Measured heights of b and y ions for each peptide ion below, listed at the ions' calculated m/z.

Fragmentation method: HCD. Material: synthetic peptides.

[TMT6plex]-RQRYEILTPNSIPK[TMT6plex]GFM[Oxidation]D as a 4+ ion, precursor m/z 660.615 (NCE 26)
281.080|17 [y2]
386.271|2 [b1]
428.149|2 [y3]
430.589|2 [b8^3+]
470.244|100 [y6^2+]
481.772|1 [b5^2+]
485.170|4 [y4]
500.954|19 [b10^3+]
526.786|5 [y7^2+]
529.965|57 [b11^3+]
567.660|3 [b12^3+]
594.856|2 [b7^2+]
645.380|16 [b8^2+]
719.097|31 [b14^3+]
738.104|7 [b15^3+]
750.928|23 [b10^2+]
787.127|20 [b16^3+]
794.444|88 [b11^2+]
850.986|44 [b12^2+]
939.481|85 [y6]

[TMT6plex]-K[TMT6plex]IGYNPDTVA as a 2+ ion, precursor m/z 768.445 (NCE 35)
189.123|3 [y2]
502.251|4 [y5]
517.824|53 [b5^2+]
566.350|10 [b6^2+]
587.428|12 [b1]
623.863|100 [b7^2+]
674.387|28 [b8^2+]
700.512|4 [b2]
723.922|4 [b9^2+]
757.534|5 [b3]
920.597|5 [b4]
1034.640|17 [b5]
1246.720|4 [b7]

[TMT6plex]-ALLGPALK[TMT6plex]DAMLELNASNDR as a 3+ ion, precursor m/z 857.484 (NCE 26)
175.119|54 [y1]
290.146|10 [y2]
301.207|13 [b1]
414.291|19 [b2]
527.375|37 [b3]
584.397|17 [b4]
611.918|22 [b8^2+]
669.431|100 [b9^2+]
704.950|22 [b10^2+]
770.470|24 [b11^2+]
789.385|18 [y7]
827.012|19 [b12^2+]
891.534|32 [b13^2+]
994.028|17 [y16^2+]
1022.538|26 [y17^2+]
1031.512|9 [y9]
1079.080|8 [y18^2+]
1135.622|12 [y19^2+]
1198.667|43 [b19^2+]
1233.589|19 [y11]

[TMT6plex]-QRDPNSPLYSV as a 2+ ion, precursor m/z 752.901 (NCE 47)
118.086|38 [y1]
205.118|91 [y2]
358.229|85 [b1]
420.730|94 [b5^2+]
464.246|68 [b6^2+]
481.266|9 [y4]
512.772|91 [b7^2+]
514.330|53 [b2]
569.314|35 [b8^2+]
578.318|6 [y5]
629.357|100 [b3]
726.410|9 [b4]
840.453|26 [b5]
927.485|18 [b6]
1024.537|6 [b7]
1137.621|6 [b8]

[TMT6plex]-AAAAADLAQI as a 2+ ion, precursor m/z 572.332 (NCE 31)
132.102|3 [y1]
260.160|12 [y2]
301.207|2 [b1]
331.198|2 [y3]
372.244|3 [b2]
443.282|9 [b3]
514.319|16 [b4]
585.356|8 [b5]
700.383|100 [b6]
701.383|27 [y7]
813.467|27 [b7]
884.504|26 [b8]
1012.562|1 [b9]

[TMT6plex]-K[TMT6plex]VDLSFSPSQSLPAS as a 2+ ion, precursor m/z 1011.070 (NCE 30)
177.087|2 [y2]
274.140|77 [y3]
387.224|10 [y4]
587.428|5 [b1]
618.374|30 [b7^2+]
666.900|4 [b8^2+]
686.497|3 [b2]
710.416|13 [b9^2+]
774.445|46 [b10^2+]
786.399|4 [y8]
801.523|20 [b3]
817.961|100 [b11^2+]
873.431|1 [y9]
874.503|56 [b12^2+]
914.608|5 [b4]
923.030|4 [b13^2+]
958.548|7 [b14^2+]
1001.640|7 [b5]
1148.708|10 [b6]
1235.740|19 [b7]
1634.915|1 [b11]
1748.000|3 [b12]

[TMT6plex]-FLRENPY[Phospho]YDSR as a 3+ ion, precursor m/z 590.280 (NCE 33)
175.119|5 [y1]
262.151|100 [y2]
323.716|4 [b3^2+]
377.178|1 [y3]
377.239|2 [b1]
388.237|7 [b4^2+]
440.665|9 [y6^2+]
445.258|64 [b5^2+]
490.323|2 [b2]
493.785|1 [b6^2+]
540.241|2 [y4]
615.299|5 [b7^2+]
696.831|3 [b8^2+]
754.345|67 [b9^2+]
797.861|2 [b10^2+]
880.324|18 [y6]
889.509|2 [b5]
994.367|1 [y7]